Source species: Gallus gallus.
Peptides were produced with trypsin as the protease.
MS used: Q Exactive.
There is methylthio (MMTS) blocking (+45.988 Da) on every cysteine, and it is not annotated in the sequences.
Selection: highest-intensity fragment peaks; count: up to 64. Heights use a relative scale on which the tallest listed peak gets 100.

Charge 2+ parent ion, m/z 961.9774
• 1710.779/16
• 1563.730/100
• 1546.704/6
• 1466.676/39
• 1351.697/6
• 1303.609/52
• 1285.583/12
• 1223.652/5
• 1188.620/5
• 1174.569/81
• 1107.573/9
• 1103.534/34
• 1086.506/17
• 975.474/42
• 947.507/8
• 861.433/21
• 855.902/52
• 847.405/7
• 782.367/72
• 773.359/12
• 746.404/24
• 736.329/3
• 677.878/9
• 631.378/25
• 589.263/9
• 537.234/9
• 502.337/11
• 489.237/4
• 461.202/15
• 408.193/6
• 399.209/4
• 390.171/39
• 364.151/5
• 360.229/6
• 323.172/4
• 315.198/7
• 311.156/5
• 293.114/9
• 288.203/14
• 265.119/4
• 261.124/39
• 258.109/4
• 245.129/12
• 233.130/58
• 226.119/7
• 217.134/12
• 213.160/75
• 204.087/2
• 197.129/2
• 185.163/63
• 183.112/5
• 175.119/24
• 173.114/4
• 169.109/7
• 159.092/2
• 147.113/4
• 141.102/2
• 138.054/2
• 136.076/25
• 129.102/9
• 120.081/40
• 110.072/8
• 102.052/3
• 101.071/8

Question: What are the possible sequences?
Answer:
1. VIFPYEAQNDDELTIR, probability 99%

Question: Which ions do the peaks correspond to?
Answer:
  175.119 y1 +R
  288.203 y2 +I
  502.337 y4 +LT
  631.378 y5 +E
  746.404 y6 +D
  861.433 y7 +D
  975.474 y8 +N
  1103.534 y9 +Q
  1174.569 y10 +A
  1303.609 y11 +E
  1466.676 y12 +Y
  1563.730 y13 +P
  782.367 y13 2+
  855.902 y14 2+ +F
  213.160 b2 +VI
  360.229 b3 +F
  1086.506 y9-NH3
  1546.704 y13-NH3
  773.359 y13-H2O 2+
  185.163 a2
  217.134 FP-CO internal
  233.130 PY-CO internal
  245.129 FP internal
  261.124 PY internal
  265.119 YE-CO internal
  293.114 YE internal
  364.151 YEA internal
  408.193 FPY internal
  461.202 PYEA internal
  537.234 FPYE internal
  589.263 PYEAQ internal
  101.071 immonium Q
  120.081 immonium F
  136.076 immonium Y

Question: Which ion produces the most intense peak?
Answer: That peak, m/z 1563.730, is y13: the last 13 residues (PYEAQNDDELTIR), charge 1+.

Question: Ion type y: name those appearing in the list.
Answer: y1, y2, y4, y5, y6, y7, y8, y9, y10, y11, y12, y13 and y14.

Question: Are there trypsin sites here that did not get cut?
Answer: It has none.